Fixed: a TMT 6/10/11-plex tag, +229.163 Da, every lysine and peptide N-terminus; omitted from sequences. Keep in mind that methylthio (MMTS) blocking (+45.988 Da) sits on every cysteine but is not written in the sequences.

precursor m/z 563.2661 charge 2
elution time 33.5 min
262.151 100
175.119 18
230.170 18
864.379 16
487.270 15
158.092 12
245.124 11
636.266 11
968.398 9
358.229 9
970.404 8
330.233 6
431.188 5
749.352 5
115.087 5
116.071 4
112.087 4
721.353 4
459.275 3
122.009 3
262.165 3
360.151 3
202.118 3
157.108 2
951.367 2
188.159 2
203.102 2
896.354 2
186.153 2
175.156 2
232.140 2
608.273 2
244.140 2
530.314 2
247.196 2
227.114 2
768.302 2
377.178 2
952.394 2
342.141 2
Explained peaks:
y1 +R 175.119
y2 +S 262.151
y3 +D 377.178
y6 +ECL 768.302
b1 +Q 358.229
b2 +E 487.270
b3 +C 636.266
b4 +L 749.352
b5 +D 864.379
y1-18 157.108
y1-17 158.092
y2-18 244.140
y2-17 245.124
y3-17 360.151
a1 330.233
a2 459.275
a3 608.273
a4 721.353
immonium R-17 112.087
cleaved tag 230.170
Leading candidate: QECLDSR
Match confidence: 99%
Explained intensity: 80%
Cleavages seen: 6 of 6
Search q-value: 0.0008
Precursor neutral mass: 1124.518 Da

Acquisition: The sample comes from Oryctolagus cuniculus. The sample: strain: New Zealand White; material: left ventricular myocardium; tmt channels: daunorubicin-treated and saline control, 3 animals each. The proteins were cleaved with trypsin. Acquisition: HCD on Q Exactive.